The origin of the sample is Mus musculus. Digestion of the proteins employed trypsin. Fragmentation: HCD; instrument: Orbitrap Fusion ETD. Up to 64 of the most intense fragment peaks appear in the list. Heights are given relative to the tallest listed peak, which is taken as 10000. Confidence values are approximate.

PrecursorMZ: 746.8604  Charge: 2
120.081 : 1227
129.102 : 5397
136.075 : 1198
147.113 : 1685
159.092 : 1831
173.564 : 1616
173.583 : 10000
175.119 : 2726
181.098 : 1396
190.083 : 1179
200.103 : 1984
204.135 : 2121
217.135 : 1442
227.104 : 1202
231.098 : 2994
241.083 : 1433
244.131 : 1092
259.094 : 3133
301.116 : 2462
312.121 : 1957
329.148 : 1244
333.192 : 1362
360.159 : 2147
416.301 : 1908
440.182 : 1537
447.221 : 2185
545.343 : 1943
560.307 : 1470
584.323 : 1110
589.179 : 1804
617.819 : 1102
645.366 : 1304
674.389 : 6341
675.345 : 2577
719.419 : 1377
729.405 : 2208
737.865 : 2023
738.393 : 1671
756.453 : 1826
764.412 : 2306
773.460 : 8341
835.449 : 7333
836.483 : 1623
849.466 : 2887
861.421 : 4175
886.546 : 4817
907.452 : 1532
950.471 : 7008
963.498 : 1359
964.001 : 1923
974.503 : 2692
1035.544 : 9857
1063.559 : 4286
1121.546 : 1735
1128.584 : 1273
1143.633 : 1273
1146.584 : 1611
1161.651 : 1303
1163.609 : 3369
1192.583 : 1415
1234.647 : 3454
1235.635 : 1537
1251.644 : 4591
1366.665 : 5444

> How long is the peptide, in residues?
Residue count: 12.

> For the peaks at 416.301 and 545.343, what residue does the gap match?
It works out to 129.042, which fits glutamate (E) (residue mass 129.043).

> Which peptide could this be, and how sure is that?
EEAQC[+45.9877]LVEELRK
Estimated confidence: 99%

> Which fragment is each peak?
1035.54 → y8
773.46 → y6
674.39 → y5
129.10 → y1-H2O
886.55 → y7
1234.65 → y10
1163.61 → y9
259.09 → b2
231.10 → a2
737.87 → precursor-H2O^2+
312.12 → b3-H2O
545.34 → y4
416.30 → y3
589.18 → b5-H2O
147.11 → y1
1146.58 → y9-NH3
440.18 → b4-H2O
241.08 → b2-H2O
329.15 → internal EAQ
617.82 → y10^2+

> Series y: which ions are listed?
y1, y3, y4, y5, y6, y7, y8, y9 and y10.